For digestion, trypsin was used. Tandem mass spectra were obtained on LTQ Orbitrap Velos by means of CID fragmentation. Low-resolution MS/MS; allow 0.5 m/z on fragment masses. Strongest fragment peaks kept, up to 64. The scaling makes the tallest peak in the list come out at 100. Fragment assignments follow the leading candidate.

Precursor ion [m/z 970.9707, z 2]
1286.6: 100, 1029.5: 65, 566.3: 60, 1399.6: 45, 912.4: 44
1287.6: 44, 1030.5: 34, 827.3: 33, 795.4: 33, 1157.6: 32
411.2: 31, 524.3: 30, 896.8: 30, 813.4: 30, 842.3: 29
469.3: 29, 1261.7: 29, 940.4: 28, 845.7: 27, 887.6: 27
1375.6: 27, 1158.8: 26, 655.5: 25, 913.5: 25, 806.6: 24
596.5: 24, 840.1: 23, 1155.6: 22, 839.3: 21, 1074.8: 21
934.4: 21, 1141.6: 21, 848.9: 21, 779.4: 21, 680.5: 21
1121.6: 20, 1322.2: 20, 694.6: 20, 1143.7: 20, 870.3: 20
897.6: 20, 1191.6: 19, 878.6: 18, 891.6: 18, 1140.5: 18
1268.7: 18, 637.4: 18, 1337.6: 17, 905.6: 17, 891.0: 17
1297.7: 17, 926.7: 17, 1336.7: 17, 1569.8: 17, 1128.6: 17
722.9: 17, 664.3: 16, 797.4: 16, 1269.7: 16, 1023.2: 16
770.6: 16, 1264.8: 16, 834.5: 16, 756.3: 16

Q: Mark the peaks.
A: 469.3 y4, 566.3 y5, 680.5 y6, 795.4 y7, 1029.5 y9, 1157.6 y10, 1286.6 y11, 1399.6 y12, 1569.8 y14, 842.3 y15^2+, 655.5 b6, 912.4 b8, 1261.7 b11, 1375.6 b12, 905.6 b16^2+, 940.4 y8-H2O, 1140.5 y10-NH3, 411.2 b4-H2O, 524.3 b5-H2O, 637.4 b6-H2O, 1128.6 b10-H2O, 756.3 a7, 913.5 b8 iso1, 1030.5 y9 iso1, 1287.6 y11 iso1

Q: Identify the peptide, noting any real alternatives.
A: EELGLIEQAYDNPHEAL (99%)

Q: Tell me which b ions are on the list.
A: b6, b8, b11, b12 and b16.

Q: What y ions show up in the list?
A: y4, y5, y6, y7, y9, y10, y11, y12, y14 and y15.

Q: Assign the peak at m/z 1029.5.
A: Ion: y9. m/z: 1029.5. Corresponds to the last 9 residues (AYDNPHEAL), charge 1+.